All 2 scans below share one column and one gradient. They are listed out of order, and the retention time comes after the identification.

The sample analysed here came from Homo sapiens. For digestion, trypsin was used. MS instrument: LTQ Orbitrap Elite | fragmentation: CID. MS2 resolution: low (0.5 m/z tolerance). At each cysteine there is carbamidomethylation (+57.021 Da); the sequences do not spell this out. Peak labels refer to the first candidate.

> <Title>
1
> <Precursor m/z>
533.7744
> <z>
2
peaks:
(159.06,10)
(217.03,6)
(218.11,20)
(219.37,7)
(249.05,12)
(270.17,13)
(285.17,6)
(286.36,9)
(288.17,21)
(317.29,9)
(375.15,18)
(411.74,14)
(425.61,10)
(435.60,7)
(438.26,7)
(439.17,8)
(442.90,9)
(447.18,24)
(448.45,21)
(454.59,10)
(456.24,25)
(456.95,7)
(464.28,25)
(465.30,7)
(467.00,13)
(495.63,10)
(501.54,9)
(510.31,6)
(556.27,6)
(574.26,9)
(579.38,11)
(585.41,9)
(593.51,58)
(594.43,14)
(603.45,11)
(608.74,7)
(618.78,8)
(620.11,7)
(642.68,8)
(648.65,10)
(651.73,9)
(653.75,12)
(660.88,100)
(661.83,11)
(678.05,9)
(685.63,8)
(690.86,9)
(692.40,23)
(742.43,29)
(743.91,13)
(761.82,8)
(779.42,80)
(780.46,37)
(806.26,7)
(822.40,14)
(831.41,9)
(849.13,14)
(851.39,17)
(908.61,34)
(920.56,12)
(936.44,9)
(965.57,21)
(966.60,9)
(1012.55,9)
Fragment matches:
159.06	b2
270.17	b3-H2O
288.17	b3
375.15	y3
579.38	b5
692.40	b6
779.42	y6
780.46	y6 13C
908.61	y7
920.56	b8
965.57	y8
966.60	y8 13C
Match: TGEQYILDK - 0.99
RT (min): 34.7

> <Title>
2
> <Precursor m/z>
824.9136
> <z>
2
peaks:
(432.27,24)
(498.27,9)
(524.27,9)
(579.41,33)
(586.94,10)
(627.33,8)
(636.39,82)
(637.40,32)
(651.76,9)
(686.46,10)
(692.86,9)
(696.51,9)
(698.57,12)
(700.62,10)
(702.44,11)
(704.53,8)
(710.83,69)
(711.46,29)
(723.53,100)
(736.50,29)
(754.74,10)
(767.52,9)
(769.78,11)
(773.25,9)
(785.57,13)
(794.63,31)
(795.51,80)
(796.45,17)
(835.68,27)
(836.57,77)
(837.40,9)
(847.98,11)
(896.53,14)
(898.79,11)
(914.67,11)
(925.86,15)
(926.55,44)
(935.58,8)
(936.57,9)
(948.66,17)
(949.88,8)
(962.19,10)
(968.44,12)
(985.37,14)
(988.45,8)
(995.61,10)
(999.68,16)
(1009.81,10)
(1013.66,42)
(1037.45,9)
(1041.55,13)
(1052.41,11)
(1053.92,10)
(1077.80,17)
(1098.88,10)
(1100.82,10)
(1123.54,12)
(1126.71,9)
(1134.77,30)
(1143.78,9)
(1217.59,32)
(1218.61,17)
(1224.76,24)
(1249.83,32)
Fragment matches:
432.27	y3
579.41	y4
627.33	b6
636.39	y5
637.40	y5 13C
686.46	a7
696.51	b7-H2O
710.83	y13++
723.53	y6
767.52	y14++
795.51	b8-H2O
796.45	b8-H2O 13C
836.57	y7
837.40	y7 13C
926.55	b9
935.58	y8
995.61	b10-H2O
1013.66	b10
1217.59	b12
1218.61	b12 13C
1224.76	y11
Match: (fo)-SLPVSDSVLSGFEQR - 0.85
RT (min): 110.5